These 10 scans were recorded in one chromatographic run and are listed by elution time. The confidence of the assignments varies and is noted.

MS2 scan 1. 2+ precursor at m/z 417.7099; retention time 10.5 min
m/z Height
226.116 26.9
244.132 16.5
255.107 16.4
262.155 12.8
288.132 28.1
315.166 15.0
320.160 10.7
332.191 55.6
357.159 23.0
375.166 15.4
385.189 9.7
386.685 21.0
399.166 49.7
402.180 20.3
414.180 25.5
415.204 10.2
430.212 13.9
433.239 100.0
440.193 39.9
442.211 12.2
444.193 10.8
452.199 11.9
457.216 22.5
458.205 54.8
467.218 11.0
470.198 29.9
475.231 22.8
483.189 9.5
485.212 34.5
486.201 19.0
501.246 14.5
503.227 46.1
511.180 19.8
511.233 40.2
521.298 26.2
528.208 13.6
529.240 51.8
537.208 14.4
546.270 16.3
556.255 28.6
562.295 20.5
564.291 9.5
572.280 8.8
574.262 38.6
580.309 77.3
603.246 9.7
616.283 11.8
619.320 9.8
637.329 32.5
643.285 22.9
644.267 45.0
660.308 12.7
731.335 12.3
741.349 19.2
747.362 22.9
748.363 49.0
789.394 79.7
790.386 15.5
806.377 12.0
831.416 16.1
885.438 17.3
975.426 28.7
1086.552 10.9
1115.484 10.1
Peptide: NT[Dehydrated]GFTANK
Est. probability: 0.90
Elemental formula: C36H55N11O12
Bond coverage: 5 of 7
Neutral mass: 833.405 Da
Order not shown by the fragments: N1-T2, N7-K8
Interpreted peaks:
m/z 244.132: y2-NH3
m/z 255.107: b3
m/z 288.132: internal T[Dehydrated]GF
m/z 315.166: y3-NH3
m/z 320.160: internal FTA
m/z 332.191: y3
m/z 402.180: b4
m/z 433.239: y4
m/z 475.231: a5
m/z 485.212: b5-H2O
m/z 486.201: b5-NH3
m/z 503.227: b5
m/z 546.270: a6
m/z 556.255: b6-H2O
m/z 562.295: y5-H2O
m/z 574.262: b6
m/z 580.309: y5
m/z 619.320: y6-H2O
m/z 637.329: y6

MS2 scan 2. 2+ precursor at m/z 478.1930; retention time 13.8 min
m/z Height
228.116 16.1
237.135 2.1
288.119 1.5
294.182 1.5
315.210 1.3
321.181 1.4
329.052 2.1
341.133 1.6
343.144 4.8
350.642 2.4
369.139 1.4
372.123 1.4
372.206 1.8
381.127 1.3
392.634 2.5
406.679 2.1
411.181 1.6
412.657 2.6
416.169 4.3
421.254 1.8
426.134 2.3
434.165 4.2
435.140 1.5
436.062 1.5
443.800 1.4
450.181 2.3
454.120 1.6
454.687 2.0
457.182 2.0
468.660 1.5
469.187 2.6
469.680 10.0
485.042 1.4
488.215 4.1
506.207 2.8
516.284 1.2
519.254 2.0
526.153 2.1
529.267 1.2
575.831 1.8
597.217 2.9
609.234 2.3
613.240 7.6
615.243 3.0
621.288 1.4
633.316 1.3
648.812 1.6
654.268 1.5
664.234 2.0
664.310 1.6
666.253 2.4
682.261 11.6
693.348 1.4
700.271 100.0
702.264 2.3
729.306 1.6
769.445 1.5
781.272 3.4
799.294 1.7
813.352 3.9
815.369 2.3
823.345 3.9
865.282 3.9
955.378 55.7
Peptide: not identified
Neutral mass: 954.371 Da

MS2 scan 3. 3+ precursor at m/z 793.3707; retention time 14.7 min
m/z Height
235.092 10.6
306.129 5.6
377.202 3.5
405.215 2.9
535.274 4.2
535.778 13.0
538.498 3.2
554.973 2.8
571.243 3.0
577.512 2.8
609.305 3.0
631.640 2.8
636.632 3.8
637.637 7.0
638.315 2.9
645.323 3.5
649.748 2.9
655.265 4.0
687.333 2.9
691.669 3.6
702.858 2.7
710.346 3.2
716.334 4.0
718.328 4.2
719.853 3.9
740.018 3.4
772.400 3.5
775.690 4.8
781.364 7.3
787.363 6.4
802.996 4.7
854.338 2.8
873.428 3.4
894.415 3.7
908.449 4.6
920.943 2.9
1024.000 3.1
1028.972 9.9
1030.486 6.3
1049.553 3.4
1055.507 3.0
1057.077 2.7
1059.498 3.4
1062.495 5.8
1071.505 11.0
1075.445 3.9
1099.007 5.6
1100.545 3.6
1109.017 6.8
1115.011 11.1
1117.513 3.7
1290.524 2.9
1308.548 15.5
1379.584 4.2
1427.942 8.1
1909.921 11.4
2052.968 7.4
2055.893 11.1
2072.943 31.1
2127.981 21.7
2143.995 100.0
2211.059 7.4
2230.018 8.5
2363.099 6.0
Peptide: AKKAEGTAP[Oxidation]EAPAAESESTTEASE
Est. probability: 0.35
Neutral mass: 2377.090 Da
Interpreted peaks:
m/z 235.092: y2
m/z 306.129: y3
m/z 535.778: b11^2
m/z 719.853: b15^2
m/z 787.363: p-H2O^3
m/z 1290.524: y13-H2O
m/z 1308.548: y13
m/z 1379.584: y14
m/z 2072.943: b21
m/z 2143.995: b22

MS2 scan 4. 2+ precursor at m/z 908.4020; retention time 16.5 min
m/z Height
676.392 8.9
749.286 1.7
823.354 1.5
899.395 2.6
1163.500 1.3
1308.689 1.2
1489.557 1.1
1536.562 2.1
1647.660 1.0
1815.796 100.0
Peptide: VAHDETNDC[Carbamidomethyl]NIGDTVR
Est. probability: 0.60
Neutral mass: 1814.789 Da
Interpreted peaks:
m/z 823.354: y14^2
m/z 899.395: p-H2O^2
m/z 1163.500: y10
m/z 1815.796: p

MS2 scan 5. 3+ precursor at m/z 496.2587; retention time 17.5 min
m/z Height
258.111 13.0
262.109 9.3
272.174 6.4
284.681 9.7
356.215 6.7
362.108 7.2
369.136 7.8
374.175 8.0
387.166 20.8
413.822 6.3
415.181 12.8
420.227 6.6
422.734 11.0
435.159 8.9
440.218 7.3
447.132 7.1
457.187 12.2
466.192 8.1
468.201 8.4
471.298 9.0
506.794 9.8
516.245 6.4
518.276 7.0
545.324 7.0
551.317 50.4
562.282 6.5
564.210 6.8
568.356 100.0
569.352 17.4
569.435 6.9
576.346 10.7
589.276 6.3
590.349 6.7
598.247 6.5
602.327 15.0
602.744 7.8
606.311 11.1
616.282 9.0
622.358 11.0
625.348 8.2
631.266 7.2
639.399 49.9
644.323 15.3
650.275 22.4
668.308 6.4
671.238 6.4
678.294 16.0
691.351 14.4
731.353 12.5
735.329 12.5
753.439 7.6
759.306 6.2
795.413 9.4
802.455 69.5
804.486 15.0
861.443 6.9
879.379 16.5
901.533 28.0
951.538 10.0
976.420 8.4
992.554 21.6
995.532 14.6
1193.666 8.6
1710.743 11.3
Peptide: AQADAEVYAPAKPR
Est. probability: 0.99
Elemental formula: C65H103N19O21
Bond coverage: 7 of 13
Neutral mass: 1485.754 Da
Specificity: one end was not made by the enzyme
Order not shown by the fragments: A1-D4, A5-E6, A11-K12, P13-R14
Interpreted peaks:
m/z 258.111: internal ADA
m/z 272.174: y2
m/z 284.681: y5^2
m/z 369.136: b4-NH3
m/z 415.181: internal DAEV
m/z 471.298: y4
m/z 551.317: y10^2
m/z 568.356: y5
m/z 622.358: y6-NH3
m/z 639.399: y6
m/z 802.455: y7
m/z 901.533: y8

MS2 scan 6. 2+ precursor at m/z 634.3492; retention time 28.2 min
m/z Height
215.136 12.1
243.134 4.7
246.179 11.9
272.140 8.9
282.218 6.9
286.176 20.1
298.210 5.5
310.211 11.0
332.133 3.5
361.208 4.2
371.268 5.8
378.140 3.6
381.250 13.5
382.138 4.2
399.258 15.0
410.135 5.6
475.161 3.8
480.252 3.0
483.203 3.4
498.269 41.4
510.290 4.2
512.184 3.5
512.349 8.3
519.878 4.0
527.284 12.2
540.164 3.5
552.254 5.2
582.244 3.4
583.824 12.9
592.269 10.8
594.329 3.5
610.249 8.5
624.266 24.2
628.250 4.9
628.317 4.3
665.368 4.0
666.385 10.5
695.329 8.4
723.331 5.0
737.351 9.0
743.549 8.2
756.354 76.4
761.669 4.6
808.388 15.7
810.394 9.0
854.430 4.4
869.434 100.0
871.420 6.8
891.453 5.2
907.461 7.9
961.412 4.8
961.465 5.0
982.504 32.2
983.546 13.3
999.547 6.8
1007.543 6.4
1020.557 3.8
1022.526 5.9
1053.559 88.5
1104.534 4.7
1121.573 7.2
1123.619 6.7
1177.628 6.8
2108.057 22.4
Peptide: TLALE[Dehydrated]SPQEAVK
Est. probability: 0.35
Alternatives: TLALES[Dehydrated]PQEAVK (prob. 0.30); TLALESPQE[Dehydrated]AVK (prob. 0.20)
Neutral mass: 1266.684 Da
Interpreted peaks, taking the likeliest candidate:
m/z 215.136: b2
m/z 246.179: y2
m/z 286.176: b3
m/z 298.210: internal LAL
m/z 381.250: b4-H2O
m/z 399.258: b4
m/z 510.290: b5
m/z 527.284: y10^2
m/z 583.824: y11^2
m/z 869.434: y8
m/z 982.504: y9
m/z 1022.526: b10
m/z 1053.559: y10
m/z 1121.573: b11

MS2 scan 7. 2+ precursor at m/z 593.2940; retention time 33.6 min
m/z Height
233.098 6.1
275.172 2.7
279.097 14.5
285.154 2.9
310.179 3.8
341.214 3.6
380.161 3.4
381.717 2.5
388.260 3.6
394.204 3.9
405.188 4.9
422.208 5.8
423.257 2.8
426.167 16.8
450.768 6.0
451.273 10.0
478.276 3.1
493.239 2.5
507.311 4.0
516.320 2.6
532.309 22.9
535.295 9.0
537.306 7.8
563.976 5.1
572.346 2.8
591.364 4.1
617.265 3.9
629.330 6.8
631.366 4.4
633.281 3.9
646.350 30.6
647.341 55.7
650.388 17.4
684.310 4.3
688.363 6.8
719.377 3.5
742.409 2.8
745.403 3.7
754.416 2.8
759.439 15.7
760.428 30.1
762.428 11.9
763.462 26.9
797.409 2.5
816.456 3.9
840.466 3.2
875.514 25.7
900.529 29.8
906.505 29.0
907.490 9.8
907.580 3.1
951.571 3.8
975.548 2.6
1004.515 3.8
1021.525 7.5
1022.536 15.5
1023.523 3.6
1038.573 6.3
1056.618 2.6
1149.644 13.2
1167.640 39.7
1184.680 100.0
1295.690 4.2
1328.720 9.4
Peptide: YDFLN[Deamidated]GSIQK
Est. probability: 0.90
Alternatives: YDFLNGSIQK selected as M+1 (prob. 0.05)
Elemental formula: C54H80N12O18
Bond coverage: 6 of 9
Neutral mass: 1184.573 Da
Order not shown by the fragments: Y1-D2, G6-S7, Q9-K10
Interpreted peaks, taking the likeliest candidate:
m/z 275.172: y2
m/z 279.097: b2
m/z 388.260: y3
m/z 426.167: b3
m/z 532.309: y5
m/z 629.330: y6-H2O
m/z 647.341: y6
m/z 742.409: y7-H2O
m/z 760.428: y7
m/z 907.490: y8
m/z 1004.515: y9-H2O

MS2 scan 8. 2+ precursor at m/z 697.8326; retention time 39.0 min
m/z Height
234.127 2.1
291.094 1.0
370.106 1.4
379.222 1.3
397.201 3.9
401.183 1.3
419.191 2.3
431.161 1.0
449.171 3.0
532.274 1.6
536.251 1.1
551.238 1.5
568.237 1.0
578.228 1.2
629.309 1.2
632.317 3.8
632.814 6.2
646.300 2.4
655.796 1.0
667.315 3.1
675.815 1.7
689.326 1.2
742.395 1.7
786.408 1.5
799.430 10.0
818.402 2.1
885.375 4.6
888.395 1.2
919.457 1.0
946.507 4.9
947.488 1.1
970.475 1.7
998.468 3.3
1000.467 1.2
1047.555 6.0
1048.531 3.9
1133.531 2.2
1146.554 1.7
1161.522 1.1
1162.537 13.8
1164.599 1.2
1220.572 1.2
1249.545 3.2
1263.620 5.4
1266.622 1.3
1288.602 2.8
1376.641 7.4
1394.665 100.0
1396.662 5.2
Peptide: unidentified
Neutral mass: 1393.651 Da

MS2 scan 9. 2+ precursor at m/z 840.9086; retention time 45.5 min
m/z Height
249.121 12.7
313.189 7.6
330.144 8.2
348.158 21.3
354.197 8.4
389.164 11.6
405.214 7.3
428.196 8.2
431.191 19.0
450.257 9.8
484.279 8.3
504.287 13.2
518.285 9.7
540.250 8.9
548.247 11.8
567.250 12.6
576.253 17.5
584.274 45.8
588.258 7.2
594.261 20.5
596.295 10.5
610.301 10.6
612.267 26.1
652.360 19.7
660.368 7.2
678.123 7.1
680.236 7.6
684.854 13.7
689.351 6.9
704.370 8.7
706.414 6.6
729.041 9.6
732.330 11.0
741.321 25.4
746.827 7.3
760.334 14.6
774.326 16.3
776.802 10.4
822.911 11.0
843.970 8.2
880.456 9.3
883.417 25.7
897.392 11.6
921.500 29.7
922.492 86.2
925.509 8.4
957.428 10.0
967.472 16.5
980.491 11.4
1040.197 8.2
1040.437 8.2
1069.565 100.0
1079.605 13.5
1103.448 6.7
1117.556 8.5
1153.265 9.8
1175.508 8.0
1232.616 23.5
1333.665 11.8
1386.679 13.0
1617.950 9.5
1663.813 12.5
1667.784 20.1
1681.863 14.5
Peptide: EFATYFPTATLQ[Deamidated]YK
Est. probability: 0.55
Neutral mass: 1679.803 Da
Interpreted peaks:
m/z 249.121: a2
m/z 330.144: b3-H2O
m/z 348.158: b3
m/z 431.191: b4-H2O
m/z 484.279: internal PTATL
m/z 584.274: a5
m/z 594.261: b5-H2O
m/z 612.267: b5
m/z 741.321: b6-H2O
m/z 922.492: y8
m/z 957.428: b8
m/z 1069.565: y9
m/z 1232.616: y10
m/z 1333.665: y11
m/z 1386.679: y12-H2O

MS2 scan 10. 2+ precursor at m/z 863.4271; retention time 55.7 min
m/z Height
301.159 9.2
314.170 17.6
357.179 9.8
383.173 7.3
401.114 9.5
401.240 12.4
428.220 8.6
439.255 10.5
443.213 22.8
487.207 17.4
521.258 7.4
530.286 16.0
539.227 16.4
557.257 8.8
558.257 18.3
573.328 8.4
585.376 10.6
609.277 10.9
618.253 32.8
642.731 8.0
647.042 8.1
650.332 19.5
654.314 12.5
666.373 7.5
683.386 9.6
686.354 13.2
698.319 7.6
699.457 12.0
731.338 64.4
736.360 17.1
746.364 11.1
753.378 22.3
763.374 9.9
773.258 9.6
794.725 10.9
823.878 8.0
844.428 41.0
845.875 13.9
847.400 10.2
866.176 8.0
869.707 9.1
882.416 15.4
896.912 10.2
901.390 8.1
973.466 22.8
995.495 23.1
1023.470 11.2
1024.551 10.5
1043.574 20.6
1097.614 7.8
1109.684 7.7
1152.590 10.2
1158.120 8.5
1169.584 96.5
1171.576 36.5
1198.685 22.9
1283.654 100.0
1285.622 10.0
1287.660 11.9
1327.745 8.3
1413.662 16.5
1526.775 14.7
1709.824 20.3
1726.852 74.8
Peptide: EALENPVELLMN[Ammonia-loss]GDAK
Est. probability: 0.65
Neutral mass: 1724.840 Da
Interpreted peaks:
m/z 314.170: b3
m/z 357.179: internal LEN
m/z 401.114: internal MN[Ammonia-loss]GD
m/z 439.255: internal PVEL
m/z 443.213: b4
m/z 487.207: y5
m/z 557.257: b5
m/z 618.253: y6
m/z 654.314: b6
m/z 698.319: y13-NH3^2
m/z 731.338: y7
m/z 736.360: b7-NH3
m/z 753.378: b7
m/z 763.374: y14^2
m/z 844.428: y8
m/z 882.416: b8
m/z 973.466: y9
m/z 995.495: b9
m/z 1169.584: y11

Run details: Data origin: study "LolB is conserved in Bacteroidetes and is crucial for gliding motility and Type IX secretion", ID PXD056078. The sample under study is from Flavobacterium johnsoniae. Outer membrane fractions of Flavobacterium johnsoniae wild type and lolA1 or lolB1 deletion strains grown in rich CYE medium were compared by label-free proteomics. The aim was to see which outer membrane proteins and lipoproteins, especially gliding and Type IX secretion components, depend on LolA1 and LolB1. Peptides were generated by digestion with trypsin. Acquisition instrument: timsTOF Pro.